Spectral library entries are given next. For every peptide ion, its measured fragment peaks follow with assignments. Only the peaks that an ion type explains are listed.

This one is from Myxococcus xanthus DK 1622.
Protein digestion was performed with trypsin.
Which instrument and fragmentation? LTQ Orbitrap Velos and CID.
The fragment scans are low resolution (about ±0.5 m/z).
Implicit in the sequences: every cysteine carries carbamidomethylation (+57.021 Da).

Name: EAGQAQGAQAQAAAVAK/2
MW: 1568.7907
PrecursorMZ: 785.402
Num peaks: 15
368.11 24 b4-18
439.23 24 b5-18
557.30 27 a6 or y12^2
567.21 20 b6-18
585.38 25 b6
624.28 21 b7-18
658.46 25 y7
713.45 24 b8
729.35 40 y8
857.39 31 y9
928.65 20 y10
985.54 100 y11
986.51 38 y11+i
1113.55 33 y12
1184.81 31 y13
How sure: firm